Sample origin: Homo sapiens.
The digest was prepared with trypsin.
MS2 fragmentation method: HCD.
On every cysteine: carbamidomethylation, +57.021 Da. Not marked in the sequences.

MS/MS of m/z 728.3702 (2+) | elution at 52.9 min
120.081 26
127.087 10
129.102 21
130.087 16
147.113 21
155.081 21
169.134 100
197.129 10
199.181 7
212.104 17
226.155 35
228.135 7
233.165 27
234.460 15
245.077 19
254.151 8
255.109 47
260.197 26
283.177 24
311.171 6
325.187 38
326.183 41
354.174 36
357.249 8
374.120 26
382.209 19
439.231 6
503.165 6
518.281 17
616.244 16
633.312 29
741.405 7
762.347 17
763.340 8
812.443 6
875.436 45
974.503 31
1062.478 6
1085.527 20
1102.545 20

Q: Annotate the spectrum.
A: 147.113 (y1 +K), 260.197 (y2 +L), 518.281 (y4 +EE), 633.312 (y5 +D), 762.347 (y6 +E), 875.436 (y7 +L), 974.503 (y8 +V), 255.109 (b3 +[Carbamyl]-GGP), 354.174 (b4 +V), 129.102 (y1-H2O), 130.087 (y1-NH3), 1085.527 (y9-NH3), 326.183 (a4), 254.151 (GPV internal), 325.187 (PVQ internal), 374.120 (EDE internal), 382.209 (GPVQ internal), 503.165 (EDEE internal)

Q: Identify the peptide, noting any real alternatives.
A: [Carbamyl]-GGPVQVLEDEELK, 99%

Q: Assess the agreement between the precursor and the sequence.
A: Since the calculated m/z is 728.3699, the error works out to +0.4 ppm.